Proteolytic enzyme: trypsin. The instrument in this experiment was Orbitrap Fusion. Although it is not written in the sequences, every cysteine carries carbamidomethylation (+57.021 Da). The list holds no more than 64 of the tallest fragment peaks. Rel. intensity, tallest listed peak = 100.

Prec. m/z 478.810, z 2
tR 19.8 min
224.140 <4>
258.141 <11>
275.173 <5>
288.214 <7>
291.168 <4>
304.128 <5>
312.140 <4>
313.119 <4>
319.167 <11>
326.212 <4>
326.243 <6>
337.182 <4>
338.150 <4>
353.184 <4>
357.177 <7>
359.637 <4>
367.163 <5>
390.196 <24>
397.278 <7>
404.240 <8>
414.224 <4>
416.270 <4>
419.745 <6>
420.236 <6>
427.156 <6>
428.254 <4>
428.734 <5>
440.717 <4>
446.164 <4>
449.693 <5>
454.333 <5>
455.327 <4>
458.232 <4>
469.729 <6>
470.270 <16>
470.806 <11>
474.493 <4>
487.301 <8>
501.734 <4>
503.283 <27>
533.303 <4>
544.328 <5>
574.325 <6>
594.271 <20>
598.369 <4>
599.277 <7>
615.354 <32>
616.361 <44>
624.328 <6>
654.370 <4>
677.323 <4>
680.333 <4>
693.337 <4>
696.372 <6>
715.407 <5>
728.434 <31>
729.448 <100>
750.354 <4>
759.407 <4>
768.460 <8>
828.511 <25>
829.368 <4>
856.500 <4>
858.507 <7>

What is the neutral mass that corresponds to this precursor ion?
Mass (neutral) 955.605 Da, computed as (m/z − 1.00728) × 2.

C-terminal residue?
Lysine (K)

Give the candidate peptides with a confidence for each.
KVLLIGADK (secure)

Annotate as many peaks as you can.
int VLL 326.243, int IGAD 357.177, y4 390.196, int LLIG 397.278, b4 454.333, y5 503.283, y6 616.361, y7 729.448, y8 828.511

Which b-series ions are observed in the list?
b4.